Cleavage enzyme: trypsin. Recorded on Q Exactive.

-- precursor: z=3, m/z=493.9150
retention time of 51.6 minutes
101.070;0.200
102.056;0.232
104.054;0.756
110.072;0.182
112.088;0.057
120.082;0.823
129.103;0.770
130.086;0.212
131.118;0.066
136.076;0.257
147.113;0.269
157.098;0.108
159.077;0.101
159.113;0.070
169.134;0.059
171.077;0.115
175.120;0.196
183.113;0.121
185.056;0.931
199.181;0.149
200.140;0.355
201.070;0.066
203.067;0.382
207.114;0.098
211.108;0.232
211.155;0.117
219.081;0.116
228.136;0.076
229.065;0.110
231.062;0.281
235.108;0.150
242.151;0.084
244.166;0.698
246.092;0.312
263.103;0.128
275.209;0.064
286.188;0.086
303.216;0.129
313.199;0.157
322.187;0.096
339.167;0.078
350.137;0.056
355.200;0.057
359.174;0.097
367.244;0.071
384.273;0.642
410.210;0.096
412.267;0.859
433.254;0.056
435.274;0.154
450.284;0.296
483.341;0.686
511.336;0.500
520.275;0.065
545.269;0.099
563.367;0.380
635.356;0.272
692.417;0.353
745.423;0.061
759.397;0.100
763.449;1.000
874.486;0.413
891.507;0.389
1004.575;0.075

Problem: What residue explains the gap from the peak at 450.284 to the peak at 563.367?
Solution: Gap of 113.083 observed, consistent with residue mass 113.084 for leucine or isoleucine (L/I).

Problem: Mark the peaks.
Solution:
y(1) 147.113
y(2) 303.216
y(3) 450.284
y(4) 563.367
y(5) 692.417
y(6) 763.449
y(7) 891.507
b(2) 231.062
y(1)-H2O 129.103
y(1)-NH3 130.086
y(2)-NH3 286.188
y(3)-NH3 433.254
y(7)-NH3 874.486
a(2) 203.067
internal-MNL 359.174
Imm-Q 101.070
Imm-E 102.056
Imm-M 104.054
Imm-R-NH3 112.088
Imm-F 120.082

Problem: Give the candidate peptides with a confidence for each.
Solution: DDMNLQAELFRK [0.99]
Probably mixed in: RVGVVPSFDFEPK, charge 3, m/z 492.93; its peaks: y(2) 244.166, b(3) 313.199, b(4) 412.267, b(5) 511.336, y(4) 520.275